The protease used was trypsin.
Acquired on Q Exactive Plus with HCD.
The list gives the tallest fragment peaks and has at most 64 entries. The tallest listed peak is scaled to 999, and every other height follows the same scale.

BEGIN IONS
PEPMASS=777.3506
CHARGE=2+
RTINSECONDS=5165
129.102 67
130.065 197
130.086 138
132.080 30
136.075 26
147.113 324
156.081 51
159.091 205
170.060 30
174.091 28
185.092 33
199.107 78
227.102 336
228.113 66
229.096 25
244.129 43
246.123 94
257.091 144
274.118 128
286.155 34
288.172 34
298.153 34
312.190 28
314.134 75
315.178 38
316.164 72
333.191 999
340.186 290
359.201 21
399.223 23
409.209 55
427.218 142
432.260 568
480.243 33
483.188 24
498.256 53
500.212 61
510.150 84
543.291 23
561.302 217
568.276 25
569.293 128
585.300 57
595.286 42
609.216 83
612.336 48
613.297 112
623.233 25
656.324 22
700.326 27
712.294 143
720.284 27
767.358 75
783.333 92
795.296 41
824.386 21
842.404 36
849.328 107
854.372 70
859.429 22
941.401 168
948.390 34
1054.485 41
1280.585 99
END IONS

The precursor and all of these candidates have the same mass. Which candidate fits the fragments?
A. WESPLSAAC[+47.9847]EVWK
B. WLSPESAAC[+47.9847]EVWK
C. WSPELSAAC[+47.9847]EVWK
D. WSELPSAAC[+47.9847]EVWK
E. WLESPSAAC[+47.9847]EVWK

C, peptide WSPELSAAC[+47.9847]EVWK. Matched fragment ions of the b and y series: 13 for A, 11 for B, 15 for C, 13 for D and 11 for E.

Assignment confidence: 90%
Fragment annotation:
ion	m/z
y1 +K	147.113
y2 +W	333.191
y3 +V	432.260
y4 +E	561.302
y5 +C[+47.9847]	712.294
y6 +A	783.333
y7 +A	854.372
y8 +S	941.401
y9 +L	1054.485
y11 +PE	1280.585
b2 +WS	274.118
b4 +PE	500.212
b5 +L	613.297
b6 +S	700.326
b8 +AA	842.404
y1-H2O	129.102
y1-NH3	130.086
y2-H2O	315.178
y2-NH3	316.164
y4-H2O	543.291
b5-H2O	595.286
b8-H2O	824.386
a2	246.123
a5	585.300
internal-SP	185.092
internal-PE-CO	199.107
internal-PE	227.102
internal-VW	286.155
internal-SPE	314.134
internal-PEL	340.186
internal-SPEL	427.218
internal-PELSA	498.256
internal-PELSAA	569.293
imm W	159.091